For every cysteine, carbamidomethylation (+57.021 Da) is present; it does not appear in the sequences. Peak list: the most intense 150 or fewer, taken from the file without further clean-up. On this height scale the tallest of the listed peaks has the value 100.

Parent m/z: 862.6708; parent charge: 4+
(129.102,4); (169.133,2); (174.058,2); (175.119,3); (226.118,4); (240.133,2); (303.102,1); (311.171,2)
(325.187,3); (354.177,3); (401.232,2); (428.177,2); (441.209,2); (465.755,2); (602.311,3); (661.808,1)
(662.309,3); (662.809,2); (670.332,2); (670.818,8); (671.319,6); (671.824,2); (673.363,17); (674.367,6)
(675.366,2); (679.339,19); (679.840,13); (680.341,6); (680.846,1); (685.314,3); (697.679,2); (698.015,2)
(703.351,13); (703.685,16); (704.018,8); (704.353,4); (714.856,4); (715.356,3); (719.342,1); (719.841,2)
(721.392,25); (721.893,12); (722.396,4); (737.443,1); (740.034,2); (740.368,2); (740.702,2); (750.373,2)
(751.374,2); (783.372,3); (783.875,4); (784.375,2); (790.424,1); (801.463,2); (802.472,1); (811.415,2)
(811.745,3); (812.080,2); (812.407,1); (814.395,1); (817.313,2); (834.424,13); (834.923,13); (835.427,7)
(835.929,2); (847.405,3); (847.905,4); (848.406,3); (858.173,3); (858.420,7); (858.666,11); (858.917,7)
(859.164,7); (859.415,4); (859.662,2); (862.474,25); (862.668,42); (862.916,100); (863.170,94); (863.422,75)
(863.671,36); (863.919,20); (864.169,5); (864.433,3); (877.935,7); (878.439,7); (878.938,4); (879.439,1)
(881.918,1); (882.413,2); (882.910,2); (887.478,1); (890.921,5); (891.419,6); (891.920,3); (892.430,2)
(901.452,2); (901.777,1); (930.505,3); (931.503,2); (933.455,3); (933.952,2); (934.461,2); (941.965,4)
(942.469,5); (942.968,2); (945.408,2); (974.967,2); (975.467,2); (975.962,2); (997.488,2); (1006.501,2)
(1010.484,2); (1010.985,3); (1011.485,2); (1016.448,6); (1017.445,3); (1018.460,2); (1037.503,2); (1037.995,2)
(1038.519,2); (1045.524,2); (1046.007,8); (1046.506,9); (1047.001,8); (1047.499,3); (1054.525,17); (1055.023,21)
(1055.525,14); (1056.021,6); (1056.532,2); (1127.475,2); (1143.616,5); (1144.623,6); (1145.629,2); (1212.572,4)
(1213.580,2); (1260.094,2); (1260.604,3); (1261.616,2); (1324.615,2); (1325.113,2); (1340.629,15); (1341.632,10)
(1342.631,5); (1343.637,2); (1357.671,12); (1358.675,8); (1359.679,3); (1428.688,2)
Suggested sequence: [+42.0106]-MEEGGRDKAPVQPQQSPAAAPGGTDEKPSGKER
Certainty: near certain, 99%
Calculated monoisotopic mass: 3446.6485 Da; Intensity explained: 81%; Protein: 26S proteasome non-ATPase regulatory subunit 2 (PSMD2, Q13200); Protein positions: 1-33
Fragment matches: prec^4 M+1 862.92, prec^4 M+2 863.17, prec^4 M+3 863.42, prec^4 862.67, y21^2 M+1 1055.02, y13^2 679.34, y21^2 1054.53, y6 673.36, y21^3 M+1 703.69, b12 1340.63, y21^2 M+2 1055.53, y17^2 834.42, y17^2 M+1 834.92, y13^2 M+1 679.84, y21^3 703.35, y13 1357.67, prec-NH3^4 M+1 858.67, b12 M+1 1341.63, b20^2 M+1 1046.51, b20^2 1046.01, y13 M+1 1358.68, y21^3 M+2 704.02, b20^2 M+2 1047.00, b12^2 670.82, y18^2 877.94, y17^2 M+2 835.43, prec-NH3^4 858.42, prec-NH3^4 M+2 858.92, prec-NH3^4 M+3 859.16, y18^2 M+1 878.44, b12^2 M+1 671.32, y6 M+1 674.37, y21^2 M+3 1056.02, y13^2 M+2 680.34, b9 1016.45, b16^2 M+1 891.42, b16^2 890.92, y19^2 M+1 942.47, b12 M+2 1342.63, b15^2 M+1 847.91, b11 1212.57, y18^2 M+2 878.94, y19^2 941.97, y21^3 M+3 704.35, b14^2 M+1 783.88, int QP 226.12, y14^2 714.86, y19-NH3^2 933.46, b12-NH3^2 662.31, b15^2 M+2 848.41, b19^2 M+1 1010.99, b15^2 847.41, b14^2 783.37, b20^2 M+3 1047.50, y1 175.12, y13 M+2 1359.68, b9 M+1 1017.45, y14^2 M+1 715.36, y24^3 M+1 811.75, prec-H2O^4 858.17, int PVQ 325.19, b16^2 M+2 891.92, y11^2 602.31, y8 930.51, int QPQ 354.18, y20-NH3^2 997.49, int PQQS 441.21, b16-NH3^2 882.41, y19-NH3^2 M+1 933.95, b11 M+1 1213.58, b12^2 M+2 671.82, y8^2 465.76, b18^2 M+1 975.47, int PAA 240.13, b19^2 M+2 1011.49, b12-NH3^2 M+1 662.81, y19^2 M+2 942.97, y24^3 811.42, b20^3 697.68, b19^2 1010.48, b20-NH3^2 1037.50, y7 801.46, b12 M+3 1343.64, b16-NH3^2 M+1 882.91, b18^2 974.97, b1 174.06, b14^2 M+2 784.38, y9 1045.52, y15^2 750.37, y19-NH3^2 M+2 934.46, y14 1428.69, y17^2 M+3 835.93, y24^3 M+2 812.08, b8 945.41, y7^2 401.23, y8 M+1 931.50, b18^2 M+2 975.96, b20^3 M+1 698.02, int PGGTD 428.18, b7 817.31, b13^2 M+1 719.84, y13-H2O^2 670.33, int PAAA 311.17, y6 M+2 675.37, b16-H2O^2 881.92, y13^2 M+3 680.85, y7 M+1 802.47, y18^2 M+3 879.44, b12-H2O^2 661.81, b13^2 719.34, b2 303.10

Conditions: The sample under study is from Homo sapiens. Recorded for this sample: strain: HCC1937; material: cells; extract: HLA class I bound peptides (immunoprecipitation); method: Q Exactive. Fragmentation was carried out by HCD.